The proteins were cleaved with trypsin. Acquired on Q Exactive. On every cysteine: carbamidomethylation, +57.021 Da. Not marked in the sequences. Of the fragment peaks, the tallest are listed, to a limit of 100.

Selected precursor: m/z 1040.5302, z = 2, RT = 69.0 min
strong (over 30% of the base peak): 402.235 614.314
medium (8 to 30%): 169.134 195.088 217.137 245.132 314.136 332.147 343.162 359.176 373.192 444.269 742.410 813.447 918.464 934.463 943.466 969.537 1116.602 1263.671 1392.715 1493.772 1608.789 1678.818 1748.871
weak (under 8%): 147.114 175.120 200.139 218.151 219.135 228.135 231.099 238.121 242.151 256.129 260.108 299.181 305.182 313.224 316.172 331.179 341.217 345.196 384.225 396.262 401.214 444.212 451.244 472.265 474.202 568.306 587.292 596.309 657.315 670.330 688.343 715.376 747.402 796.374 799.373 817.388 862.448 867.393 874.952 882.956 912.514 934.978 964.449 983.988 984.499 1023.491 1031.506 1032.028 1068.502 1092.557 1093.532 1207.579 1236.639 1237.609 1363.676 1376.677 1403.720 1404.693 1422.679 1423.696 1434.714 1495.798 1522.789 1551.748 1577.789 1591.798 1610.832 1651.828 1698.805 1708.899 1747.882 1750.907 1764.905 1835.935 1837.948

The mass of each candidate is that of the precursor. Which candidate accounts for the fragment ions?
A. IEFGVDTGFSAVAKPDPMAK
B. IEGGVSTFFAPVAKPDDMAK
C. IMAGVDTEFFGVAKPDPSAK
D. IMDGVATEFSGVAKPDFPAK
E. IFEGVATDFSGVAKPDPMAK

The answer is C. b and y ions matched: 4 for A, 5 for B, 28 for C, 15 for D and 3 for E.

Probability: 0.99
Assignments: 147.114 = y_1 | 200.139 = y_2-H2O | 217.137 = a_2 | 218.151 = y_2 | 228.135 = int. AGV | 231.099 = int. TE | 238.121 = int. PSA-H2O | 245.132 = b_2 | 256.129 = int. PSA | 260.108 = int. MAG | 305.182 = y_3 | 316.172 = b_3 | 343.162 = int. AGVD | 345.196 = a_4 | 359.176 = int. MAGV | 373.192 = b_4 | 384.225 = y_4-H2O | 396.262 = int. VAKP | 402.235 = y_4 | 444.269 = a_5 | 472.265 = b_5 | 587.292 = b_6 | 596.309 = y_6-H2O | 614.314 = y_6 | 670.330 = b_7-H2O | 688.343 = b_7 | 742.410 = y_7 | 796.374 = y_15-NH3++ | 799.373 = b_8-H2O | 813.447 = y_8 | 817.388 = b_8 | 882.956 = y_17++ | 912.514 = y_9 | 918.464 = y_18++ | 964.449 = b_9 | 969.537 = y_10 | 983.988 = y_19++ | 1031.506 = p-H2O++ | 1032.028 = p-NH3++ | 1116.602 = y_11 | 1263.671 = y_12 | 1392.715 = y_13 | 1493.772 = y_14 | 1608.789 = y_15 | 1678.818 = b_16 | 1747.882 = y_17-NH3 | 1764.905 = y_17 | 1835.935 = y_18